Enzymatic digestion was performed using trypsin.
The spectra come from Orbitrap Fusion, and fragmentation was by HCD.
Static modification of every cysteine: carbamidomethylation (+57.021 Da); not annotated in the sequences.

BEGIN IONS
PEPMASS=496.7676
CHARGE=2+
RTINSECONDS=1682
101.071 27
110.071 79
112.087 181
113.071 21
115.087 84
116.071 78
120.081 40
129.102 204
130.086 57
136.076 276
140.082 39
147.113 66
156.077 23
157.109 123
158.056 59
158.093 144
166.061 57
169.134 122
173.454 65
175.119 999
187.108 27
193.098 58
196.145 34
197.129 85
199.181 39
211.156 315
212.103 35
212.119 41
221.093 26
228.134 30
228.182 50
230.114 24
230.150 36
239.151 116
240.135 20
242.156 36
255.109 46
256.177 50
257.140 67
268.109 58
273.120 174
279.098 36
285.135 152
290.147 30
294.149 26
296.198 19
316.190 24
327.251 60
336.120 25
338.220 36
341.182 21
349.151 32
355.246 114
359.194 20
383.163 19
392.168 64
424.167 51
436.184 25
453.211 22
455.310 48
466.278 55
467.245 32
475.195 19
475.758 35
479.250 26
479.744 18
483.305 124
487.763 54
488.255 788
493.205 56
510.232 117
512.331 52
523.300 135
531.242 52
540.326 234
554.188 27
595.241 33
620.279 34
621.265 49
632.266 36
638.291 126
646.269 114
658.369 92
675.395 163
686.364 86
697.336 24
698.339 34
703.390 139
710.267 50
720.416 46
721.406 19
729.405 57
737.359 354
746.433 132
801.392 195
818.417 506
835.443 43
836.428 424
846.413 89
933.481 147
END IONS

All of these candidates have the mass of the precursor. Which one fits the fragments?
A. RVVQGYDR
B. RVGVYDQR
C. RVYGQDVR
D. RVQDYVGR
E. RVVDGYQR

A; RVVQGYDR.

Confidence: 99%
Fragment matches:
* 175.119 = y1
* 290.147 = y2
* 453.211 = y3
* 510.232 = y4
* 638.291 = y5
* 737.359 = y6
* 836.428 = y7
* 256.177 = b2
* 355.246 = b3
* 483.305 = b4
* 242.156 = b4^2+
* 540.326 = b5
* 703.390 = b6
* 818.417 = b7
* 157.109 = y1-H2O
* 158.093 = y1-NH3
* 273.120 = y2-NH3
* 436.184 = y3-NH3
* 493.205 = y4-NH3
* 620.279 = y5-H2O
* 621.265 = y5-NH3
* 239.151 = b2-NH3
* 338.220 = b3-NH3
* 466.278 = b4-NH3
* 523.300 = b5-NH3
* 686.364 = b6-NH3
* 801.392 = b7-NH3
* 228.182 = a2
* 327.251 = a3
* 455.310 = a4
* 512.331 = a5
* 675.395 = a6
* 487.763 = p-H2O^2+
* 488.255 = p-NH3^2+
* 193.098 = GY-CO internal
* 221.093 = GY internal
* 228.134 = VQ internal
* 279.098 = YD internal
* 336.120 = GYD internal
* 349.151 = QGY internal
* 101.071 = imm Q
* 112.087 = imm R-NH3
* 136.076 = imm Y